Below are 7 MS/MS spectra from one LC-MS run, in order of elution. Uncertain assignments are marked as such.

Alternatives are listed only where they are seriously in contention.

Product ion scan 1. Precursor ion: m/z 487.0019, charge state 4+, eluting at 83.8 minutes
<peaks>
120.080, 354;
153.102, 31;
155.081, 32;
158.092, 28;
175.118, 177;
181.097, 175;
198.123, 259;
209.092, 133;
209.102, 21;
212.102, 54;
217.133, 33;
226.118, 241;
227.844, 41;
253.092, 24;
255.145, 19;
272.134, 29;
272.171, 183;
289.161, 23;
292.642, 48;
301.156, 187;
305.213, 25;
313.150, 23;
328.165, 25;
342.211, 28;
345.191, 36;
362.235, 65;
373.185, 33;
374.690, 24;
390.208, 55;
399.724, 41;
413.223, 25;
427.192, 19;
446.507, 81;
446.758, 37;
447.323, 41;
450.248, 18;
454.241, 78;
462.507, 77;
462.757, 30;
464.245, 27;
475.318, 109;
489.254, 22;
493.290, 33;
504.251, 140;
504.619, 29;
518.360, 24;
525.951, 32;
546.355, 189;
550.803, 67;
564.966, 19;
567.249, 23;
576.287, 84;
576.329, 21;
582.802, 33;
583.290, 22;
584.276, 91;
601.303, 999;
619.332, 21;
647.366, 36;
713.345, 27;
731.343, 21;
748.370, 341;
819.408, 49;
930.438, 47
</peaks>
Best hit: [TMTpro]-GLAHDEM[Oxidation]K[TMTpro]S[Phospho]PR
Estimated confidence: very strong, 99%
Mods: a TMTpro tag on the N-terminus, oxidation on M7, a TMTpro tag on K8 and phosphorylation on S9; Mass error: -0.0 ppm; Matched intensity: 20%; Bond coverage: 8 of 10; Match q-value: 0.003; Protein match: Thyroid hormone receptor-associated protein 3 (THRAP3, Q9Y2W1); Measured neutral mass: 1943.978 Da
Peak labels: b3 at 546.36 | y2 at 272.17 | y1 at 175.12 | b2 at 475.32 | prec-H3PO4++++ at 462.51 | b1 at 362.24 | a2 at 447.32 | b5++ at 399.72 | y7-H3PO4++ at 582.80 | prec-H3PO4++++ isotope at 462.76 | y1-NH3 at 158.09 | b4++ at 342.21 | b6++ at 464.25 | intact tag at 305.21 | a3 at 518.36 | y2-NH3 at 255.15

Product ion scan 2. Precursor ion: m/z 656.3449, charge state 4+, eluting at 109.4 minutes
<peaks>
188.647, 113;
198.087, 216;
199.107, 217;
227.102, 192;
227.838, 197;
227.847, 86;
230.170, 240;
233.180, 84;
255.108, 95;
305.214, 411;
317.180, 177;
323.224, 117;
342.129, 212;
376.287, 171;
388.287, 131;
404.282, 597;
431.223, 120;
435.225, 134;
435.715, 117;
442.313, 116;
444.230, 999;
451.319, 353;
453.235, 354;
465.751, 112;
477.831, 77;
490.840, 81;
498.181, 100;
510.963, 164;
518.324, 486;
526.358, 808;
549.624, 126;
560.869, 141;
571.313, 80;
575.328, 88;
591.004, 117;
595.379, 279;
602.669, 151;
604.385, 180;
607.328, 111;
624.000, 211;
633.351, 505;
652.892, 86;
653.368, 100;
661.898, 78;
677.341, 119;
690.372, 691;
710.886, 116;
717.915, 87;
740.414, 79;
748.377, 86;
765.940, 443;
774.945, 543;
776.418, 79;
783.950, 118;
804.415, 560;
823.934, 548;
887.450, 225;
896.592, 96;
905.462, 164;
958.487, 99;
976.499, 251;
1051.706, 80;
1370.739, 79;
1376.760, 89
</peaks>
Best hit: [TMTpro]-VNN[Deamidated]GNTAPEDS[Phospho]SPAK[TMTpro]K[TMTpro]
Estimated confidence: strong, 90%
Mods: a TMTpro tag on the N-terminus, deamidation on N3, phosphorylation on S11, a TMTpro tag on K15 and a TMTpro tag on K16; Mass error: -0.6 ppm; Matched intensity: 58%; Bond coverage: 13 of 15; Protein match: Poly [ADP-ribose] polymerase 2 (PARP2, Q9UGN5); Measured neutral mass: 2621.350 Da
Peak labels: y4++ at 526.36 | b4 at 690.37 | b1 at 404.28 | b5 at 804.42 | y9++ at 823.93 | y9-H3PO4++ at 774.95 | b3 at 633.35 | b2 at 518.32 | intact tag at 305.21 | y1 at 451.32 | b7 at 976.50 | b6-H2O at 887.45 | internal PE-CO at 199.11 | internal PED at 342.13 | internal PE at 227.10 | y6-H3PO4++ at 604.39 | a1 at 376.29 | b6 at 905.46 | y5-H2O++ at 560.87 | y9+++ at 549.62 | y2++ at 442.31 | y7++ at 710.89 | y6++ at 653.37 | b7-H2O at 958.49 | y4 at 1051.71 | a5 at 776.42 | y7-H3PO4++ at 661.90 | y3++ at 477.83

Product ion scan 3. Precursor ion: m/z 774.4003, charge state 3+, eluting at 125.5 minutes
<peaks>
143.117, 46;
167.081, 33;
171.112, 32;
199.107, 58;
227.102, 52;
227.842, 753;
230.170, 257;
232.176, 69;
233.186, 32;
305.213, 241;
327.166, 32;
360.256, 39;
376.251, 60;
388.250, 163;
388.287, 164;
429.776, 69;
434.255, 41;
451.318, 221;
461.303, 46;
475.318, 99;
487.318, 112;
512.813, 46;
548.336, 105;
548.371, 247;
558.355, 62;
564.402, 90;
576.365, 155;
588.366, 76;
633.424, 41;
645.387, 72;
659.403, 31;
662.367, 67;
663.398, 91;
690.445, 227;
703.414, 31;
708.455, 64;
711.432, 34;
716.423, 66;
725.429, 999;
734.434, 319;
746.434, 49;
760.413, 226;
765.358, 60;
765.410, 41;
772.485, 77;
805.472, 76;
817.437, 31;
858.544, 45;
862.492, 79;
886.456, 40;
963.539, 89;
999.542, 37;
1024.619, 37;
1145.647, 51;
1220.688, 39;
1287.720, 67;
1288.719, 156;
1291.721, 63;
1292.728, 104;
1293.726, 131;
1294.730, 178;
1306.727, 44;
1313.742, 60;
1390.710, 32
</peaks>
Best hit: [TMTpro]-AVTPVSQGSNSSS[Phospho]ADPK[TMTpro] with an M+1 precursor
Estimated confidence: very weak, 25%
Competing matches: [TMTpro]-AVTPVS[Phospho]QGSNSSSADPK[TMTpro] with an M+1 precursor [very weak, 20%]; [TMTpro]-AVTPVSQGSNSS[Phospho]SADPK[TMTpro] with an M+1 precursor [very weak, 15%]; [TMTpro]-AVTPVSQGSNS[Phospho]SSADPK[TMTpro] with an M+1 precursor [very weak, 15%]; another sequence or form [very weak, 25%]
Same sequence; the site is what is uncertain.
Measured neutral mass: 2320.179 Da (M+1 peak)
Peak labels for the first candidate: y4 at 734.43 | y2 at 548.37 | intact tag at 305.21 | y1 at 451.32 | b3 at 576.37 | b2 at 475.32 | y3 at 663.40 | b5 at 772.49 | y3-H2O at 645.39 | y4-H2O at 716.42 | b3-H2O at 558.36 | b1 at 376.25

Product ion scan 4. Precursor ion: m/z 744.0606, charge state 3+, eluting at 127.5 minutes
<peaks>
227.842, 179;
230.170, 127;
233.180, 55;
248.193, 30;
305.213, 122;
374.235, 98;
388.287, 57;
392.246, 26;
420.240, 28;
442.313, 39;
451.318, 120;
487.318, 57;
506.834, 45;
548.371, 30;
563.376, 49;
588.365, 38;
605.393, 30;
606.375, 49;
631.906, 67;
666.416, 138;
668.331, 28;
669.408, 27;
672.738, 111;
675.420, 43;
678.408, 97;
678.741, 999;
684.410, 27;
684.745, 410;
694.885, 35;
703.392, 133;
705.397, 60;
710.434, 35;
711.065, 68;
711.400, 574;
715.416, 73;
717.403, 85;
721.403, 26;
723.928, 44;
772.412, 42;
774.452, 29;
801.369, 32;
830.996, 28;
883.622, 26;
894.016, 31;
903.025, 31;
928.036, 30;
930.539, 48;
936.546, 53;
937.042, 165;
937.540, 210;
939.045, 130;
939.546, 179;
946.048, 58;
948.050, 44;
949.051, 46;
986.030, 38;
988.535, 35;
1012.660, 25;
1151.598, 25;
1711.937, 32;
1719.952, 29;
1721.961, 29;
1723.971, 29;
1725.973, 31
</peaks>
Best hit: [TMTpro]-SLT[Phospho]N[Deamidated]S[Phospho]HLEK[TMTpro]K[TMTpro]
Estimated confidence: strong, 90%
Mods: a TMTpro tag on the N-terminus, phosphorylation on T3, deamidation on N4, phosphorylation on S5, a TMTpro tag on K9 and a TMTpro tag on K10; Mass error: -1.3 ppm; Matched intensity: 27%; Bond coverage: 7 of 9; Protein match: Sodium-coupled neutral amino acid symporter 1 (SLC38A1, Q9H2H9); Measured neutral mass: 2229.160 Da
Peak labels: prec-H3PO4+++ at 711.40 | y6-H3PO4++ at 666.42 | b4-H3PO4 at 703.39 | intact tag at 305.21 | y1 at 451.32 | y5++ at 631.91 | b2-H2O at 487.32 | y4++ at 563.38 | y3++ at 506.83 | y7-H3PO4++ at 723.93 | y2++ at 442.31 | b3-H3PO4 at 588.37 | b4 at 801.37 | b3-H2O at 668.33 | y2 at 883.62 | b1 at 392.25 | y3 at 1012.66

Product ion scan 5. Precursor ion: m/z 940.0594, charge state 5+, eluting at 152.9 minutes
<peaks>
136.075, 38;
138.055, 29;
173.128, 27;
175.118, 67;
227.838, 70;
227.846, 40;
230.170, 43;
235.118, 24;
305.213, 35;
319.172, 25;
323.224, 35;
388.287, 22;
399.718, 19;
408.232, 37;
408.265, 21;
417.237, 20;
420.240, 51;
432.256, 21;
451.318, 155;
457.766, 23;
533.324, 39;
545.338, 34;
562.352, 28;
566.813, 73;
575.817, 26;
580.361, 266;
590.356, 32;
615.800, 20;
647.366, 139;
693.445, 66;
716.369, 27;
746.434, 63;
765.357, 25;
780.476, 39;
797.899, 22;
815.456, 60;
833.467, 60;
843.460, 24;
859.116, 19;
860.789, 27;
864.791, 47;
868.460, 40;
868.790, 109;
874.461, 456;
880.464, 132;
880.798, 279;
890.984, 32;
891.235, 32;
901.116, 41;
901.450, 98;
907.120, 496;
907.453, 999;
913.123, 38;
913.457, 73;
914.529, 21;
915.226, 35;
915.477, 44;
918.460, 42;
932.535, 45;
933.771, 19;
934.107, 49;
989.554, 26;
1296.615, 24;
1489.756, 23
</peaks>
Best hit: [TMTpro]-DINVSVGSQQPDT[Phospho]K[TMTpro]DSPVC[Carbamidomethyl]PHFTTN[Deamidated]GNENSSIEK[TMTpro] with an M+1 precursor
Estimated confidence: very weak, 35%
Competing matches: [TMTpro]-DINVSVGSQQPDTK[TMTpro]DS[Phospho]PVC[Carbamidomethyl]PHFTTNGNENSSIEK[TMTpro] with an M+2 precursor [very weak, 20%]; [TMTpro]-DINVSVGSQQPDT[Phospho]K[TMTpro]DSPVC[Carbamidomethyl]PHFTTNGN[Deamidated]ENSSIEK[TMTpro] with an M+1 precursor [very weak, 5%]; [TMTpro]-DINVSVGS[Phospho]QQPDTK[TMTpro]DSPVC[Carbamidomethyl]PHFTTNGNENSSIEK[TMTpro] with an M+2 precursor [very weak, 5%]; another sequence or form [very weak, 35%]
Measured neutral mass: 4695.261 Da (M+1 peak)
Peak labels for the first candidate: y2 at 580.36 | y1 at 451.32 | b3 at 647.37 | y3 at 693.45 | b4 at 746.43 | b5 at 833.47 | b5-H2O at 815.46 | b1 at 420.24 | b6 at 932.54 | b2 at 533.32 | y4 at 780.48 | intact tag at 305.21 | y2-H2O at 562.35 | b7 at 989.55 | b6-H2O at 914.53

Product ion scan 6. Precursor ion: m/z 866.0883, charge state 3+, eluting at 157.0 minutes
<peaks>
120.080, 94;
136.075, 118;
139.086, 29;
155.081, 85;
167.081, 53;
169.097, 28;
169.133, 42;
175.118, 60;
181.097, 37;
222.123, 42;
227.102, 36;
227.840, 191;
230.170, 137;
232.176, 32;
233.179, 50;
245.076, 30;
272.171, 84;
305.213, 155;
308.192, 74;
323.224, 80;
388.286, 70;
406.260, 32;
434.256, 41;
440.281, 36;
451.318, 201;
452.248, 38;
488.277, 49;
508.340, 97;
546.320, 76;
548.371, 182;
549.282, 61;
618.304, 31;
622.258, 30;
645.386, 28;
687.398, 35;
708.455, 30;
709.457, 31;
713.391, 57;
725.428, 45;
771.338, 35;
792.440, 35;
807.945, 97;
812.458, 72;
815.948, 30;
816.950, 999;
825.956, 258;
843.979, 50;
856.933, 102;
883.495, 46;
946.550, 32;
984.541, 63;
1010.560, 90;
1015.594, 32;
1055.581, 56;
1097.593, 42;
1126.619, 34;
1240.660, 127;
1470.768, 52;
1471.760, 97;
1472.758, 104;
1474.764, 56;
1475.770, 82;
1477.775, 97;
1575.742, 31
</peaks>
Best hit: [TMTpro]-TAS[Phospho]PC[Carbamidomethyl]NNNINAATAVALQEPR
Estimated confidence: strong, 90%
Mods: a TMTpro tag on the N-terminus, phosphorylation on S3 and carbamidomethylation on C5; Mass error: -0.2 ppm; Matched intensity: 16%; Bond coverage: 10 of 20; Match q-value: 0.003; Protein match: La-related protein 4 (LARP4, Q71RC2); Measured neutral mass: 2595.243 Da
Peak labels: intact tag at 305.21 | y12 at 1240.66 | y2 at 272.17 | b3-H3PO4 at 546.32 | y7 at 812.46 | y9 at 984.54 | y1 at 175.12 | y6 at 713.39 | y10 at 1055.58 | y8 at 883.50 | y11 at 1126.62 | b1 at 406.26

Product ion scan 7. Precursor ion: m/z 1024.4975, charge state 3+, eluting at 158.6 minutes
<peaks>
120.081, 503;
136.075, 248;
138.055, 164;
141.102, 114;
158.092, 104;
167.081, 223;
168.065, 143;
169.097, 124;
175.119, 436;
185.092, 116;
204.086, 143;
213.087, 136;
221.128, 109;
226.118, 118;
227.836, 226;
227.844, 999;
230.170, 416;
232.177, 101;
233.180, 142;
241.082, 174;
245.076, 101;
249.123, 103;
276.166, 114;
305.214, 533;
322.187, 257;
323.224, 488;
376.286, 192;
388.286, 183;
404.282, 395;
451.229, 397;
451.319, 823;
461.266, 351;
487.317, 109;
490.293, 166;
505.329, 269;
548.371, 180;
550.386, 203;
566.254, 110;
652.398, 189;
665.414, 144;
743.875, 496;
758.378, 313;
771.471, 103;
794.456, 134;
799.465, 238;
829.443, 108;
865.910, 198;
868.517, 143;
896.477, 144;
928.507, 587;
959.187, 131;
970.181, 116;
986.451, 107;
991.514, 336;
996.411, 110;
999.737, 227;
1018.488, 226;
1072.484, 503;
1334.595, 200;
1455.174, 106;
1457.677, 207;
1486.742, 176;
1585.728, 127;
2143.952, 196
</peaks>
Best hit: [TMTpro]-VTFFEPGSGDEN[Deamidated]GTSNK[TMTpro]EDEFR
Estimated confidence: very strong, 99%
Mods: a TMTpro tag on the N-terminus, deamidation on N12 and a TMTpro tag on K17; Mass error: +1.8 ppm; Matched intensity: 46%; Bond coverage: 11 of 21; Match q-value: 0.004; Protein match: Double-stranded RNA-binding protein Staufen homolog 1 (STAU1, O95793); Measured neutral mass: 3070.471 Da
Peak labels: b5 at 928.51 | intact tag at 305.21 | y17++ at 1072.48 | F immonium at 120.08 | y10++ at 743.88 | y1 at 175.12 | y3 at 451.23 | b1 at 404.28 | b2 at 505.33 | y2 at 322.19 | b4 at 799.47 | prec-H2O+++ at 1018.49 | y21++ at 1334.60 | y12++ at 865.91 | y17 at 2143.95 | a1 at 376.29 | b3 at 652.40 | y10 at 1486.74 | b12 at 1585.73 | y3++ at 226.12 | y4 at 566.25 | internal TF-CO at 221.13 | b2-H2O at 487.32 | y15-H2O++ at 986.45 | y1-NH3 at 158.09 | a4 at 771.47 | internal TF at 249.12 | internal DE at 245.08

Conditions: Derived from Homo sapiens. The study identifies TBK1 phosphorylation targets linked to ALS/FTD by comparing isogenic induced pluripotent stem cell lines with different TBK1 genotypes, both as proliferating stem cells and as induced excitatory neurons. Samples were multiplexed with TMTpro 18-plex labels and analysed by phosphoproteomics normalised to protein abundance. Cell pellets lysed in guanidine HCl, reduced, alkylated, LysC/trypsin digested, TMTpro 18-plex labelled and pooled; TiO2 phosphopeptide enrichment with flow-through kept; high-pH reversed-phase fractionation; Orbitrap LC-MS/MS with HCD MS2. Sample conditions: method: TMTpro 18-plex, Orbitrap HCD MS2. For digestion, trypsin was used. How were the ions fragmented? By HCD.